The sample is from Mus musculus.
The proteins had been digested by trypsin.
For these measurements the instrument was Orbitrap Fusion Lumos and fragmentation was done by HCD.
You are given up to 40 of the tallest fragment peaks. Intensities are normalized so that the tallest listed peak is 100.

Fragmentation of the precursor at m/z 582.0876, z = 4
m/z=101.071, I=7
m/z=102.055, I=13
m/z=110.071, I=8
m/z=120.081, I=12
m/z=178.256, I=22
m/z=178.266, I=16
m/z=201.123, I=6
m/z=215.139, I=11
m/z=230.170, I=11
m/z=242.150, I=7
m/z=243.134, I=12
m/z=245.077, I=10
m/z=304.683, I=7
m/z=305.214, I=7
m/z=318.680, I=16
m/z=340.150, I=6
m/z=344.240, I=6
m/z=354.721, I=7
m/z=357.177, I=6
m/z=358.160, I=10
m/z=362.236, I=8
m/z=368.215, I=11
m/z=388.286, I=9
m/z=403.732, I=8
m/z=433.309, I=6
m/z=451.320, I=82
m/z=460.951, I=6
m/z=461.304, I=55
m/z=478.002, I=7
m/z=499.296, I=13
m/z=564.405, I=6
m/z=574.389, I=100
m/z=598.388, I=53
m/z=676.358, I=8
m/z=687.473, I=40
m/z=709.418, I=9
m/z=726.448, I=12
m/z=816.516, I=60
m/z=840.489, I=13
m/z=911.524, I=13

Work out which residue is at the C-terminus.
That is lysine (K).

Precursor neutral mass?
M = (m/z − 1.00728) × 4 = 2324.321 Da.

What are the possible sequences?
1) [+304.2071]-GVLLEIEDLQANQFK[+304.2071]: secure, 99%

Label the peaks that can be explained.
Q immonium 101.07 | E immonium 102.06 | F immonium 120.08 | LE-28 internal 215.14 | LQ internal 242.15 | LE internal 243.13 | ED internal 245.08 | intact tag 305.21 | IED-18 internal 340.15 | DLQ internal 357.18 | IED internal 358.16 | b1 362.24 | a2 433.31 | y1 451.32 | b2 461.30 | b3 574.39 | y2 598.39 | b4 687.47 | y3-17 709.42 | y3 726.45 | b5 816.52 | y4 840.49 | y5 911.52

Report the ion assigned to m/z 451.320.
m/z 451.320: y1, the last residue (K), charge 1+.

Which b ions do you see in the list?
b1, b2, b3, b4 and b5.

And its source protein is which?
Ras GTPase-activating-like protein IQGAP1 (Iqgap1, Q9JKF1), residues 1572 to 1586.